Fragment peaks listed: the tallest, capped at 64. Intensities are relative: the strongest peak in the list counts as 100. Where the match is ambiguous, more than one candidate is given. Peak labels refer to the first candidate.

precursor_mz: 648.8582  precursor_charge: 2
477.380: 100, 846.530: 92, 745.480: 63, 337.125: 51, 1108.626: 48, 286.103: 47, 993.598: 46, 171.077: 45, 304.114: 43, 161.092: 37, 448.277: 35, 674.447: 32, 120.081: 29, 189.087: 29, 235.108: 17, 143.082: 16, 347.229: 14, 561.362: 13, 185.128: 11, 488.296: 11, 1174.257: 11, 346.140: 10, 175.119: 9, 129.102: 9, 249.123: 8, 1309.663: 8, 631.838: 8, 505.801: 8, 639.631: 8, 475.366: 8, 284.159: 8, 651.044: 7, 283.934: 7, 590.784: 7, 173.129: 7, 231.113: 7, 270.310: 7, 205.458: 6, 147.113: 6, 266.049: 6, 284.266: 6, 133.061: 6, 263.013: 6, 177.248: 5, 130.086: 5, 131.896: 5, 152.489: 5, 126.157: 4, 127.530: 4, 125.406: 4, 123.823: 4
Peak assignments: y1 = 147.113; y3 = 347.229; y4 = 448.277; y5 = 561.362; y6 = 674.447; y7 = 745.480; y8 = 846.530; y9 = 993.598; y10 = 1108.626; b2 = 189.087; b3 = 304.114; y1-H2O = 129.102; y1-NH3 = 130.086; y9-H2O²⁺ = 488.296; b2-H2O = 171.077; b3-H2O = 286.103; a2 = 161.092; internal-AI = 185.128; internal-FT-H2O = 231.113; internal-FT = 249.123; immonium F = 120.081
Candidate: STDFTAILTSLK
Posterior probability: 99%
Chemical formula: C58H97N13O20
Monoisotopic mass: 1295.6973 Da
Mass error: +3.5 ppm
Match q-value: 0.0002
Protein's organism: Candidatus Thiodictyon
Neutral mass: 1295.702 Da
Residues the ladder does not order: S1-T2, S10-L11

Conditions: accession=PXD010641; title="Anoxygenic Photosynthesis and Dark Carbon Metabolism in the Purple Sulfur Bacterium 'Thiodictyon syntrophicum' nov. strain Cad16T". Organism(s): Candidatus Thiodictyon syntrophicum str. Cad16. Conditions of this sample: strain: Cad16T; genome: GCA_002813775.1; material: cells from in situ dialysis bag culture; medium: autotrophic Pfennig's medium II; setting: Lake Cadagno chemocline, in situ. Protein digestion was performed with trypsin. The fragmentation method was HCD, and the measurements were made on Q Exactive.